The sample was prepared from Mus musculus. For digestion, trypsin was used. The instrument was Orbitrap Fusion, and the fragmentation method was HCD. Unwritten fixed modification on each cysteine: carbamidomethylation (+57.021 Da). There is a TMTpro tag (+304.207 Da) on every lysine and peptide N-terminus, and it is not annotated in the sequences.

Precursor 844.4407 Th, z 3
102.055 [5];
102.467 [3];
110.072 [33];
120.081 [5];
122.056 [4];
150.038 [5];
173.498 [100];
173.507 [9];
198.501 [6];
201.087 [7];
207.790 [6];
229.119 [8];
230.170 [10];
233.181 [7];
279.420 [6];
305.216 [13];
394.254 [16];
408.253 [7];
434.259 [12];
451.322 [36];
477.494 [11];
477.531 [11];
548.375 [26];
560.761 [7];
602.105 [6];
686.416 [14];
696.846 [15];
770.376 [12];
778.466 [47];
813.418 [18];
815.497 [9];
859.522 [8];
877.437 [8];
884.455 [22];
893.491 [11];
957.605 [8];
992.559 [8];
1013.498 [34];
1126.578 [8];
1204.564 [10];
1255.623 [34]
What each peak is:
451.322 → y1 +K
778.466 → y4 +PTE
893.491 → y5 +D
992.559 → y6 +V
434.259 → b1 +E
813.418 → b4 +FTM
884.455 → b5 +A
1013.498 → b6 +E
1126.578 → b7 +I
1255.623 → b8 +E
696.846 → b9^2+ +H
770.376 → b10^2+ +F
877.437 → b12^2+ +VD
201.087 → internal AE
102.055 → imm. E
110.072 → imm. H
120.081 → imm. F
305.216 → whole tag
Putative peptide: EFTMAEIEHFVDPTEK, probability 99%
Elemental formula: C102[13C]14H177N21[15N]4O35S
Precursor error: +3.6 ppm
Bonds covered: 11 of 15
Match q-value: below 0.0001
From protein: Glycine--tRNA ligase (Gars1, Q9CZD3)
Observed mass: 2530.300 Da
Order not shown by the fragments: F2-M4, P13-E15